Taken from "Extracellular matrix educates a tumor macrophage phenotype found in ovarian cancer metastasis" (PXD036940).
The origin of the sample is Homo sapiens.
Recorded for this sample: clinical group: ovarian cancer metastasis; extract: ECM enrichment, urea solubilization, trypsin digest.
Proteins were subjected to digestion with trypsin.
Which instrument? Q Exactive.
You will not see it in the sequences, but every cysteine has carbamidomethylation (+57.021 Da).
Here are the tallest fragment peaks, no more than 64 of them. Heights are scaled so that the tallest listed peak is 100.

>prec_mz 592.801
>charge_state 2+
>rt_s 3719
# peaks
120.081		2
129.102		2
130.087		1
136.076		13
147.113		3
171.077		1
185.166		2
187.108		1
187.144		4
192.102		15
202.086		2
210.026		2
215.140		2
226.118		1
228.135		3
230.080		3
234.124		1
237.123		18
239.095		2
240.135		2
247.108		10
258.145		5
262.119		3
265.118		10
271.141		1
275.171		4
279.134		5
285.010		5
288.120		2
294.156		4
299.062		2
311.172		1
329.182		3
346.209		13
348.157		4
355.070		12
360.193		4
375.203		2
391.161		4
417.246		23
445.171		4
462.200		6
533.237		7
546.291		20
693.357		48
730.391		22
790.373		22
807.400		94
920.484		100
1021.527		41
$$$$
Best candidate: YTLNFEAAQK [high]
PTMs: none; Share of listed intensity explained: 83%; Bond coverage: 9 of 9; Protein: Versican core protein (VCAN, P13611); Residues: 161-170; Neutral mass: 1183.587 Da; Order taken from the database: none
Fragment ions:
y8: 920.484
y7: 807.400
y6: 693.357
y9: 1021.527
y4: 417.246
y7-NH3: 790.373
y5: 546.291
a2: 237.123
immonium Y: 136.076
y3: 346.209
b2-H2O: 247.108
b2: 265.118
internal-NFEA: 462.200
y2-NH3: 258.145
internal-TL-CO: 187.144
internal-NFE: 391.161
b3-H2O: 360.193
y2: 275.171
internal-FEA: 348.157
internal-NF: 262.119
y3-NH3: 329.182
internal-LN: 228.135
y1: 147.113
y1-H2O: 129.102
internal-TL: 215.140
immonium F: 120.081
internal-LNF: 375.203
internal-AAQ: 271.141
y1-NH3: 130.087
internal-NF-CO: 234.124